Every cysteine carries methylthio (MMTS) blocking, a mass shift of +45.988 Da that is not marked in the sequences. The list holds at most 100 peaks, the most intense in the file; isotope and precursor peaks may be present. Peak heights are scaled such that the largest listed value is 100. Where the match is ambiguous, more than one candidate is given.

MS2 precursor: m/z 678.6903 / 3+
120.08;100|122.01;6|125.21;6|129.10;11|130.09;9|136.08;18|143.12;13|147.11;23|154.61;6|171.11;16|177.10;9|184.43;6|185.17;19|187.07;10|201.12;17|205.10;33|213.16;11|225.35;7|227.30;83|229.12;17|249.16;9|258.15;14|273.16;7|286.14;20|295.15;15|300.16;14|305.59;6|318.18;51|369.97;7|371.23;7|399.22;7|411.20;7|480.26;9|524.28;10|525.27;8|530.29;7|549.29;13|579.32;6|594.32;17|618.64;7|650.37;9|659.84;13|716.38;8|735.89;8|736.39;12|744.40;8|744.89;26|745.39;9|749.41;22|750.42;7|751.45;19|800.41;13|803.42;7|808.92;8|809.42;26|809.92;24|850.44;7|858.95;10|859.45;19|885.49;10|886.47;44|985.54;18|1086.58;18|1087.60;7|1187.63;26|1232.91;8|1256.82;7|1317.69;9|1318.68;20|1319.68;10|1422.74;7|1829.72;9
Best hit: FGIVEGLMTTVHSITATQ(deam)K
Est. probability: 95%
Could also be: none found
Molecular formula: C90H148N22O29S
Calculated monoisotopic mass: 2033.0503 Da
Precursor error: -0.6 ppm
Explained intensity: 69%
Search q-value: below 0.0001
Residues whose order the peaks leave open: F1-G2, S13-I14, T15-Q18
Fragment annotation: {"120.08": "imm F", "318.18": "b3", "886.47": "y8", "205.10": "b2", "744.89": "y14²⁺", "809.42": "y15²⁺", "1187.63": "y11", "809.92": "y15²⁺ isotope", "147.11": "y1", "749.41": "y7", "286.14": "internal VEG", "1318.68": "y12", "859.45": "y16²⁺ isotope", "185.17": "internal IV-CO", "985.54": "y9", "1086.58": "y10", "229.12": "internal VE", "201.12": "internal TV", "594.32": "y11²⁺", "171.11": "internal GI", "258.15": "y2-H2O", "300.16": "internal EGL", "659.84": "y12²⁺", "143.12": "internal GI-CO", "800.41": "y15-H2O²⁺", "549.29": "y5", "736.39": "y14-NH3²⁺", "129.10": "y1-H2O", "213.16": "internal IV", "858.95": "y16²⁺", "1319.68": "y12 isotope", "187.07": "internal EG", "177.10": "a2", "745.39": "y14²⁺ isotope", "130.09": "y1-NH3", "735.89": "y14-H2O²⁺", "716.38": "y13²⁺", "850.44": "y16-NH3²⁺", "750.42": "y7 isotope", "399.22": "internal GIVE"}

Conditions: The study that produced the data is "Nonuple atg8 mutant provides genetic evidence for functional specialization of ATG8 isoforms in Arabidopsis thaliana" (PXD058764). The sample comes from Arabidopsis thaliana. Recorded for this sample: strain: Col-0; material: seedlings, 7-day-old; extract: streptavidin pull-down of biotinylated proteins, on-bead trypsin digest. The proteins underwent trypsin digestion. Mass spectrometer: Orbitrap Exploris 480. Fragmentation method: HCD.